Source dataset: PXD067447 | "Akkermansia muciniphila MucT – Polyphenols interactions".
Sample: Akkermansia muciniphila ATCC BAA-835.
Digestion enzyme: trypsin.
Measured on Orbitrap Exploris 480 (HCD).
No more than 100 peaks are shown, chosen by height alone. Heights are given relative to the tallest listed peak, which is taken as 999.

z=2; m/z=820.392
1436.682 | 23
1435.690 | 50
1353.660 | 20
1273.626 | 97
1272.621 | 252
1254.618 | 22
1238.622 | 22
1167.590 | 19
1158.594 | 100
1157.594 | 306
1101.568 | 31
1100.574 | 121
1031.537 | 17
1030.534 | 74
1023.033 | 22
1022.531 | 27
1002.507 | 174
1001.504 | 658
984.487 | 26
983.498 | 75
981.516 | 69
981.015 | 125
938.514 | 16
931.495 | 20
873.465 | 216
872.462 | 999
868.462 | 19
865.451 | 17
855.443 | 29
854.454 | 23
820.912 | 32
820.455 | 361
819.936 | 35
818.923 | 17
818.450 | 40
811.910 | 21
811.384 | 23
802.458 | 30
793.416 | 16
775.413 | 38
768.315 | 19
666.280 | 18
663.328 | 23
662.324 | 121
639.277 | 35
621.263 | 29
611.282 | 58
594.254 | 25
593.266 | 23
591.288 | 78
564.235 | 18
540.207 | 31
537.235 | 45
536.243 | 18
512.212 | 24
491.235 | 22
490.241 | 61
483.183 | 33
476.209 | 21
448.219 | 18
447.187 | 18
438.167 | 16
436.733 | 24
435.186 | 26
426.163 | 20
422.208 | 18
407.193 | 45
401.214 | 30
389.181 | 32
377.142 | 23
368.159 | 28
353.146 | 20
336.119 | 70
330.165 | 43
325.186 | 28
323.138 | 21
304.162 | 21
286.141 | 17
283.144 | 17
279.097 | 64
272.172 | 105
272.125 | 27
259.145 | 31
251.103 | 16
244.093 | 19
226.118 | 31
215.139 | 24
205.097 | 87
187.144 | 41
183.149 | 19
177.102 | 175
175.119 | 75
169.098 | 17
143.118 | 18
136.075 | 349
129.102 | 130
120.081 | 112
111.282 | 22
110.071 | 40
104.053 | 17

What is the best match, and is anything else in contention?
GFYDGVEPIATWER
Probability: 0.99

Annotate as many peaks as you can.
y1 175.119, y2 304.162, y3 490.241, y4 591.288, y5 662.324, y6 775.413, y7 872.462, y7(2+) 436.733, y8 1001.504, y9 1100.574, y10 1157.594, y11 1272.621, y12 1435.690, b2 205.097, b3 368.159, b4 483.183, b5 540.207, b6 639.277, b7 768.315, y7-18 854.454, y7-17 855.443, y8-18 983.498, y8-17 984.487, y11-18 1254.618, b6-18 621.263, a2 177.102, a5 512.212, a6 611.282, parent-18(2+) 811.384, int YD-28 251.103, int DGV 272.125, int YD 279.097, int GVE 286.141, int YDG 336.119, int FYD 426.163, int YDGV 435.186, immonium F 120.081, immonium Y 136.075, y5 isotope 663.328, y7 isotope 873.465, y8 isotope 1002.507, y9 isotope 1101.568, y10 isotope 1158.594, y11 isotope 1273.626, y12 isotope 1436.682
Probable co-eluting peptide: TLDAVPQVIAVDAHPDGPTFALGR (3+, m/z 820.77): b2 215.139, b3 330.165, y8 818.450, y10 1030.534, y11 1167.590, y12 1238.622, y13 1353.660